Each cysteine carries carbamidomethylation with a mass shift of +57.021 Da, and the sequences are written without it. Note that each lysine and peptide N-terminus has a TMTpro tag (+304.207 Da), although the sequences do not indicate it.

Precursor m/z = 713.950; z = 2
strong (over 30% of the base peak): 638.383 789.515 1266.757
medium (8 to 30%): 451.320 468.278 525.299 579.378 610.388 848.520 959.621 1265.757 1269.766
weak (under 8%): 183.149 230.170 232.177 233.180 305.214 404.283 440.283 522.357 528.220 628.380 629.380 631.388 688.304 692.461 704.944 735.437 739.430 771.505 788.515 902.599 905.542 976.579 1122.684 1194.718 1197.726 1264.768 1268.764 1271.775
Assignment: YGIPIGAK - 99%
PTMs: only the fixed ones | Monoisotopic mass: 1425.8841 Da | Explained intensity: 70% | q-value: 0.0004 | Protein match: von Willebrand factor A domain-containing protein 8 (Vwa8, Q8CC88) | Residues: 1022-1029 | Organism: Mus musculus | Stretches of unproven order: none
Peak annotations: 305.21 -> whole tag, 440.28 -> a1, 451.32 -> y1, 468.28 -> b1, 522.36 -> y2, 525.30 -> b2, 579.38 -> y3, 610.39 -> a3, 638.38 -> b3, 692.46 -> y4, 704.94 -> precursor-H2O²⁺, 735.44 -> b4, 789.52 -> y5, 848.52 -> b5, 902.60 -> y6, 905.54 -> b6, 959.62 -> y7, 976.58 -> b7

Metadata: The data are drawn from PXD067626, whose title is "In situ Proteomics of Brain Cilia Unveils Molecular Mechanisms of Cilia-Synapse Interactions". This sample is of Mus musculus origin. Experimental condition: extract: streptavidin-enriched biotinylated proteins; fraction: fraction 9. The peptides come from proteins digested with trypsin. The technique used to fragment the peptides was HCD.